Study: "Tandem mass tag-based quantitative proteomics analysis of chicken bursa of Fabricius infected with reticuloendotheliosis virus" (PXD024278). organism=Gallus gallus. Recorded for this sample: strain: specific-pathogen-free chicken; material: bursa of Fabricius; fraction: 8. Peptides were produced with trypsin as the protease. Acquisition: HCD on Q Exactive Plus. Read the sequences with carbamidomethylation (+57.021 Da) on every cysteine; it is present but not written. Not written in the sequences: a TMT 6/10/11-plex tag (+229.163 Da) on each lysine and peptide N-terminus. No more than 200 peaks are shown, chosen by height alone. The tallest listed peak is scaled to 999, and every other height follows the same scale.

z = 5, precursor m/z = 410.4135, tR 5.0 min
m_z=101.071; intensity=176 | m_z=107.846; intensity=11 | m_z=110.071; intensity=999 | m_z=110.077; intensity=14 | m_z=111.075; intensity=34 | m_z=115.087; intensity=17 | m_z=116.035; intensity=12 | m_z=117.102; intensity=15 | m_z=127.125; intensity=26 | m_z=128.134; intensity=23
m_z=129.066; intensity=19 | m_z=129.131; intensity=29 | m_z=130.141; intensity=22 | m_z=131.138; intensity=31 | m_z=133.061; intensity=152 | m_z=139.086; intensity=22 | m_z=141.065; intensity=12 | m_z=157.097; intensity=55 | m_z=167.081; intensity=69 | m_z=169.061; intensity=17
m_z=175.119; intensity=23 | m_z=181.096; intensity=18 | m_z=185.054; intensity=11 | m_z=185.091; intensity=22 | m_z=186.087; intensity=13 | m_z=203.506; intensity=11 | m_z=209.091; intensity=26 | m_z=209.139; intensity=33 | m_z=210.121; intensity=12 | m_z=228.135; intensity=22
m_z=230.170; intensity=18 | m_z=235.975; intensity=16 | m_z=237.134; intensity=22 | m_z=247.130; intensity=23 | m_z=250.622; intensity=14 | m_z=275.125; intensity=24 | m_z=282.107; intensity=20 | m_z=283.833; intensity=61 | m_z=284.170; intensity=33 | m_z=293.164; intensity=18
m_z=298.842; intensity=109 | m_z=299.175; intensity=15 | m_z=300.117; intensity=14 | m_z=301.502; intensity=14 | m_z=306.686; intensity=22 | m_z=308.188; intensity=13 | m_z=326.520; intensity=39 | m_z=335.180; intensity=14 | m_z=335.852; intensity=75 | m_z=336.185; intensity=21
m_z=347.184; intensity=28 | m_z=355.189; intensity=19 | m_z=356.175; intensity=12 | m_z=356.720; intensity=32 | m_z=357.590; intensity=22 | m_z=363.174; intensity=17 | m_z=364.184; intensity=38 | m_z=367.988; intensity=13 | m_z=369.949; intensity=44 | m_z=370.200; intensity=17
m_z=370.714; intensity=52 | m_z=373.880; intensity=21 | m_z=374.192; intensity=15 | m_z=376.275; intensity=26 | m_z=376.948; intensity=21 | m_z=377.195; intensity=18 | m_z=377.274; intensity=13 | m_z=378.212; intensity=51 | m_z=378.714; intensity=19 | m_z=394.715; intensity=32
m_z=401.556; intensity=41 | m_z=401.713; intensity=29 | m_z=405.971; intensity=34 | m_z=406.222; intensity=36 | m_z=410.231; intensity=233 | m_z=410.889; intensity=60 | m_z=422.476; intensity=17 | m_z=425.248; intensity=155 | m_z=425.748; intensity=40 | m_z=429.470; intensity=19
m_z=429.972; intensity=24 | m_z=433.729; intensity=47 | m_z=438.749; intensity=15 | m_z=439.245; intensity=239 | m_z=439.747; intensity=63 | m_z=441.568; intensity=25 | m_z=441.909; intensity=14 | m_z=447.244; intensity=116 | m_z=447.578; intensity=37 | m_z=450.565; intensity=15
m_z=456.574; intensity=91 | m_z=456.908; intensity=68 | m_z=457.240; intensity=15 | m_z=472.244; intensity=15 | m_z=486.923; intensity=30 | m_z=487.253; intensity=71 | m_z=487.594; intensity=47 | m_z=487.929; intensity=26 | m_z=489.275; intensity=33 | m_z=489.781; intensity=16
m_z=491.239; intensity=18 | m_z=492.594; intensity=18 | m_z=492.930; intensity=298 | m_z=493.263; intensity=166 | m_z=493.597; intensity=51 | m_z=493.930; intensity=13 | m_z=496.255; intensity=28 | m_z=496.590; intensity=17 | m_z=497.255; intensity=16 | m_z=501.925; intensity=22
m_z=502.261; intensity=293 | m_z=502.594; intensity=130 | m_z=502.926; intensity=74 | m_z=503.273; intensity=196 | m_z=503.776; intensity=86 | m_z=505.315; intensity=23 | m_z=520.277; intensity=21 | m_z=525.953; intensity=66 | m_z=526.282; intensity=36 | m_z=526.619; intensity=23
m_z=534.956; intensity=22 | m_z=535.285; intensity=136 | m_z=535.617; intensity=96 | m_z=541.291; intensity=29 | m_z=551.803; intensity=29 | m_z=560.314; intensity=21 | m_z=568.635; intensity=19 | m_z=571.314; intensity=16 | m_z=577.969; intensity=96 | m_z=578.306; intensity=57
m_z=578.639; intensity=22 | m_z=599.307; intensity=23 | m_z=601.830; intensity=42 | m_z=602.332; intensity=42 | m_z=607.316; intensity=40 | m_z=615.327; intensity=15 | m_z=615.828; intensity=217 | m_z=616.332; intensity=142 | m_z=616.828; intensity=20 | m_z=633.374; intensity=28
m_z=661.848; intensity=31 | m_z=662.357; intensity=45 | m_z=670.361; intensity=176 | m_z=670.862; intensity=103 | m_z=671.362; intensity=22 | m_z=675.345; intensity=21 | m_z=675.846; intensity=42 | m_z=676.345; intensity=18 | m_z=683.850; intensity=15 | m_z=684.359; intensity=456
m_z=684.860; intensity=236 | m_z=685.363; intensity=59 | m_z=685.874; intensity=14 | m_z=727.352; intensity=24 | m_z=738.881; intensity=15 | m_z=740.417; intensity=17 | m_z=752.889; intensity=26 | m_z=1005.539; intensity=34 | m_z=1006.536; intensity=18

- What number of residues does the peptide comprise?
  The peptide has 15 residues.

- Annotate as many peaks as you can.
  [(133.061, "y1"), (306.686, "b3++"), (740.417, "b4"), (370.714, "b4++"), (439.245, "b5++"), (293.164, "b5+++"), (1005.539, "b6"), (503.273, "b6++"), (335.852, "b6+++"), (551.803, "b7++"), (615.828, "b8++"), (684.359, "b9++"), (456.574, "b9+++"), (752.889, "b10++"), (502.261, "b10+++"), (535.285, "b11+++"), (577.969, "b12+++"), (116.035, "y1-NH3"), (300.117, "y3-NH3"), (607.316, "b8-NH3++"), (675.846, "b9-NH3++"), (157.097, "internal PS-CO"), (167.081, "internal PS-H2O"), (185.091, "internal PS"), (209.139, "internal HV-CO"), (228.135, "internal VQ"), (237.134, "internal HV"), (247.130, "internal HH-CO"), (275.125, "internal HH"), (363.174, "internal HQP"), (374.192, "internal HHV"), (599.307, "internal PQHHV"), (101.071, "imm(Q)"), (110.071, "imm(H)"), (230.170, "whole tag"), (127.125, "reporter ion"), (128.134, "reporter ion"), (129.131, "reporter ion"), (130.141, "reporter ion"), (131.138, "reporter ion"), (111.075, "imm(H) isotope"), (336.185, "b6+++ isotope"), (439.747, "b5++ isotope"), (456.908, "b9+++ isotope"), (457.240, "b9+++ 2nd isotope"), (502.594, "b10+++ isotope"), (502.926, "b10+++ 2nd isotope"), (503.776, "b6++ isotope"), (535.617, "b11+++ isotope"), (578.306, "b12+++ isotope"), (578.639, "b12+++ 2nd isotope"), (616.332, "b8++ isotope"), (616.828, "b8++ 2nd isotope"), (676.345, "b9-NH3++ isotope"), (684.860, "b9++ isotope"), (685.363, "b9++ 2nd isotope"), (1006.536, "b6 isotope")]

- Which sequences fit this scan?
  RPEQHQPQHHVQPSN [98%]

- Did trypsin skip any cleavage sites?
  There are none.